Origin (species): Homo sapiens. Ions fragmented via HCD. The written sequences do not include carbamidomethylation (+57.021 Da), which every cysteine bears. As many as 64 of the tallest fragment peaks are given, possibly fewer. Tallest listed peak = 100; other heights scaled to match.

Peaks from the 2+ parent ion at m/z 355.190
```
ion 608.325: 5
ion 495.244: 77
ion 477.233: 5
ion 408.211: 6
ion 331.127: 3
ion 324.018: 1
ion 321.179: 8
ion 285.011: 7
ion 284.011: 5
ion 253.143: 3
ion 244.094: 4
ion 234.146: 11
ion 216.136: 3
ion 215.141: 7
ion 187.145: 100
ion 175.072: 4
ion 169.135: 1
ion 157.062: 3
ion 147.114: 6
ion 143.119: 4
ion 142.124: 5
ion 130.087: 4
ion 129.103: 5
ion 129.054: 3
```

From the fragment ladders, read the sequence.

The precursor sits at m/z 355.190 with charge 2+, so the neutral mass is 708.365 Da.

Here is the y series, read from the C-terminus and starting from water plus a proton (19.018):
y1 147.114: +128.096 = K
y2 234.146: +87.032 = S
y3 321.179: +87.033 = S
y4 408.211: +87.032 = S
y5 495.244: +87.033 = S
y6 608.325: +113.081 = L/I
The gap from the last y ion to the whole peptide (MH+) is 101.05, which corresponds to T

The matched peptide reads TISSSSK and has a calculated mass of 708.365 Da. The steps do not tell L from I, so the letters chosen there are not shown by the ladders.

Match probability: 99%
Fragment matches:
187.145: a(2)
495.244: y(5)
234.146: y(2)
321.179: y(3)
215.141: b(2)
408.211: y(4)
147.114: y(1)
129.103: y(1)-18
477.233: y(5)-18
608.325: y(6)
175.072: internal-SS
130.087: y(1)-17
216.136: y(2)-18
157.062: internal-SS-18